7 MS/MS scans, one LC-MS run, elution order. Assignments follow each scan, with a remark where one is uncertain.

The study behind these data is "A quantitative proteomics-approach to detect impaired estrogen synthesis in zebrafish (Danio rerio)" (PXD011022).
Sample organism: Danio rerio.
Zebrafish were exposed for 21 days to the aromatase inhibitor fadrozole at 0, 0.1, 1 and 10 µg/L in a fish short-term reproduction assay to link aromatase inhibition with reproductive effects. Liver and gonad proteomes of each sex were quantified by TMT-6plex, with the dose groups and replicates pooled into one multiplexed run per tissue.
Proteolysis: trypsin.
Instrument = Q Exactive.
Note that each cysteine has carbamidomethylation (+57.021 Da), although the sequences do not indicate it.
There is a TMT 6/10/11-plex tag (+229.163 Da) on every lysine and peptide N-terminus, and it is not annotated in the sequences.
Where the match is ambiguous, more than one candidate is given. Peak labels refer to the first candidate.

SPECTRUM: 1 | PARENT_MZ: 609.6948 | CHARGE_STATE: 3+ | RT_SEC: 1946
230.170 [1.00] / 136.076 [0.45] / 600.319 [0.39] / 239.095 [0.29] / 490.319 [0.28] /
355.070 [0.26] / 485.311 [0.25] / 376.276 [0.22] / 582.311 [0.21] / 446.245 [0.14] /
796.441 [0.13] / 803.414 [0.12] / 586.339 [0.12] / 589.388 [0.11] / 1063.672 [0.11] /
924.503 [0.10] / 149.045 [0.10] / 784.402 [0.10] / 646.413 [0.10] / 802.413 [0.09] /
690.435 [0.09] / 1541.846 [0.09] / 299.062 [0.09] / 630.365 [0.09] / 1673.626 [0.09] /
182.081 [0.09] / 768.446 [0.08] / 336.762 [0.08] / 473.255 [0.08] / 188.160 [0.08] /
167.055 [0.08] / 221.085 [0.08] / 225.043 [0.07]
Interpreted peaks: y1 376.276, y2 490.319, y3 589.388, y4 690.435, b2 446.245, b4 600.319, b6 796.441, b7 924.503, b4-H2O 582.311, a6 768.446, tag ion 230.170
Leading candidate: SEPGPVQIVTVNK with an M+1 precursor (very high, 99%)
Mods: only the fixed ones; Formula: C76[13C]8H142N18[15N]2O24; Species: Danio rerio; Precursor neutral mass: 1826.063 Da (M+1 peak); Residues whose order the peaks leave open: S1-E2, P3-G4, P5-V6, I8-V9

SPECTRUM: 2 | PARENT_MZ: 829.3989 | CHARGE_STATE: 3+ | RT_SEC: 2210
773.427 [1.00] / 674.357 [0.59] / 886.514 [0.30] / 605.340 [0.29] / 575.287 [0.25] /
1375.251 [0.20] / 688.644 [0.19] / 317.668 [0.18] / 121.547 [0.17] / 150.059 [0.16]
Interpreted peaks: y5 605.340, b3 575.287, b4 674.357, b5 773.427, b6 886.514
Leading candidate: ESEVVLCGGSESMSQAPYAVR with an M+1 precursor (high, 90%)
Mods: only the fixed ones; Formula: C101[13C]4H170N27[15N]O37S2; Species: Danio rerio; Precursor neutral mass: 2485.175 Da (M+1 peak); Residues whose order the peaks leave open: E1-E3, C7-A16, P17-R21

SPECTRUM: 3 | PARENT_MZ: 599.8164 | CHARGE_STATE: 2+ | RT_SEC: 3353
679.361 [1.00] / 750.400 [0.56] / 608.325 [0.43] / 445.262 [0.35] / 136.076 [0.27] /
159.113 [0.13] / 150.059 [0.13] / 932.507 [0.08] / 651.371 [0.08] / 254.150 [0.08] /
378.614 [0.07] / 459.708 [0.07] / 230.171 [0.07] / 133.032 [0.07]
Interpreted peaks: y1 150.059, b2 445.262, b3 608.325, b4 679.361, b5 750.400, b7-H2O 932.507, a4 651.371, imm. Y 136.076, tag ion 230.171
Leading candidate: NTYAALSVM (very high, 99%)
Mods: only the fixed ones; Formula: C50[13C]4H88N11[15N]O16S; Precursor mass error: -7.0 ppm; Precursor neutral mass: 1197.618 Da; Specificity: one end was not made by the enzyme; Residues whose order the peaks leave open: N1-T2, L6-V8

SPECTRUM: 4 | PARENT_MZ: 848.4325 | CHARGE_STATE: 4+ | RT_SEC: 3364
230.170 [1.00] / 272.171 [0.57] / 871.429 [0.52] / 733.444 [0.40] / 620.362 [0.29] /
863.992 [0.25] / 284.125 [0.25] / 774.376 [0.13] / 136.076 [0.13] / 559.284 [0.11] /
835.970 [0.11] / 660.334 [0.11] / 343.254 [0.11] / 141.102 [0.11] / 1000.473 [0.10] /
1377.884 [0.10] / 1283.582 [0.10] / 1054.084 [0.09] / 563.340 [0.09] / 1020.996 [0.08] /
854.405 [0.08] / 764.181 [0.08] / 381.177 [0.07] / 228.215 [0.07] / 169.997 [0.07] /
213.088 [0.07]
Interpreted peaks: y2 272.171, y5 559.284, y6 660.334, y7 774.376, y8 871.429, y9 1000.473, y12 1283.582, b1 343.254, b3 563.340, b4 620.362, b5 733.444, b12^2 863.992, b16^2 1054.084, y8-NH3 854.405, int. PD 213.088, int. APD 284.125, int. PAPD 381.177, imm. Y 136.076, tag ion 230.170
Leading candidate: LGYGLLSGEYSKPAPDPADEPNTSAEPR with an M+1 precursor (high, 90%)
Mods: only the fixed ones; Formula: C144[13C]8H235N35[15N]2O50; Species: Danio rerio; Precursor neutral mass: 3389.701 Da (M+1 peak); Residues whose order the peaks leave open: G2-Y3, L6-K12, P13-D16, P17-D19, S24-E26, P27-R28

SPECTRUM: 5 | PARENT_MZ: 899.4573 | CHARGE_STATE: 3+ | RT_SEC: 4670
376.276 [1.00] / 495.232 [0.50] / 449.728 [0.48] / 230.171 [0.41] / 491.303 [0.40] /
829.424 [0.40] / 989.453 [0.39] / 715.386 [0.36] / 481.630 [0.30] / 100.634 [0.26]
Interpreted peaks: y1 376.276, y2 491.303, b5 715.386, b6 829.424, b7 989.453, tag ion 230.171
Leading candidate: EADGLNCLAYDEAIIAQQDK with an M+1 precursor (high, 90%)
Mods: only the fixed ones; Formula: C110[13C]8H189N27[15N]2O40S; Species: Danio rerio; Precursor neutral mass: 2695.350 Da (M+1 peak); Residues whose order the peaks leave open: E1-L5, L8-Q18

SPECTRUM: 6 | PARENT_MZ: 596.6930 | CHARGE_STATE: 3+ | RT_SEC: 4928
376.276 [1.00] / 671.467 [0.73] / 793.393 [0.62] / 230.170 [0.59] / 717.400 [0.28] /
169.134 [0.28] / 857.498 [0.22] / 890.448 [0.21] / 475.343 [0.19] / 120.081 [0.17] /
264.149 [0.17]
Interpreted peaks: y1 376.276, y2 475.343, y4 671.467, b5 793.393, b6 890.448, imm. F 120.081, tag ion 230.170
Leading candidate: EETFGPLIPVVK with an M+1 precursor (high, 90%)
Mods: only the fixed ones; Formula: C79[13C]8H141N15[15N]2O22; Species: Danio rerio; Precursor neutral mass: 1787.057 Da (M+1 peak); Residues whose order the peaks leave open: E1-G5, P9-V10

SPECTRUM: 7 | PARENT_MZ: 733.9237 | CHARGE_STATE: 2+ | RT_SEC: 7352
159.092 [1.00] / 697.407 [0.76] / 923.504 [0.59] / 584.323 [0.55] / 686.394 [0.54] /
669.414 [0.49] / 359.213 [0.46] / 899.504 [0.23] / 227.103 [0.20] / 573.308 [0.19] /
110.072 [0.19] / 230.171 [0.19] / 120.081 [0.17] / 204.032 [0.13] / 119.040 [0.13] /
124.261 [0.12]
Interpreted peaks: b1 359.213, b3 584.323, b4 697.407, b6 923.504, a4 669.414, int. PE 227.103, imm. W 159.092, tag ion 230.171
Leading candidate: EPQLPEWLLL (moderate, 70%); something unlisted (very low, 30%)
Precursor neutral mass: 1465.833 Da